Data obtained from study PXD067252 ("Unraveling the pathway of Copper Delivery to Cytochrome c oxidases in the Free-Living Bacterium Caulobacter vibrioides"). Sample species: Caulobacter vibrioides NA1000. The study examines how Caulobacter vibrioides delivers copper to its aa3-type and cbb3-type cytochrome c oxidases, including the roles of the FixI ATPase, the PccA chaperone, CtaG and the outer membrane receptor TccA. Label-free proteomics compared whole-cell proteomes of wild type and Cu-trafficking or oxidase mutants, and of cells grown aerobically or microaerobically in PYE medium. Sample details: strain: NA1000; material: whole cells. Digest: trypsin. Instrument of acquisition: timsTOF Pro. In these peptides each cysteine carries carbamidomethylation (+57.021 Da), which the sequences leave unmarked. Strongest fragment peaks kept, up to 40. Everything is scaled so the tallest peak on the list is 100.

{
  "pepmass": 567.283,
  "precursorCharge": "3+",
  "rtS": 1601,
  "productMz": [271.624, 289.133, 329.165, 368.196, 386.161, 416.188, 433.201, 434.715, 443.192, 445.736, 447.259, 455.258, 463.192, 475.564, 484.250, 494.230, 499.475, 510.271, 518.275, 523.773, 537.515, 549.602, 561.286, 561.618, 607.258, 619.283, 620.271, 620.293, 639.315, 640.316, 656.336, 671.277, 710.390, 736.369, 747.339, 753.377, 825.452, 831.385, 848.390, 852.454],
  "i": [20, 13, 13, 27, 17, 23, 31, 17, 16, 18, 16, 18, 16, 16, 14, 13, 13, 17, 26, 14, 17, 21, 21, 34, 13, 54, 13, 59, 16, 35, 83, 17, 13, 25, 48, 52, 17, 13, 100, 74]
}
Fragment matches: {"433.201": "y3", "619.283": "y4", "747.339": "y5", "848.390": "y6", "656.336": "b5", "753.377": "b6", "852.454": "b7", "416.188": "y6-NH3^2+", "510.271": "b4-NH3", "639.315": "b5-NH3", "736.369": "b6-NH3", "368.196": "b6-H2O^2+", "561.286": "precursor-H2O^3+", "561.618": "precursor-NH3^3+"}
Peptide call: QIREEPVTQWEER (high, 99%)
Mods: none
Chemical formula: C73H114N22O25
Monoisotopic mass: 1698.8325 Da
Source protein: RiboL-PSP-HEPN domain-containing protein (CCNA_01785, A0A0H3C941)
Neutral mass: 1698.827 Da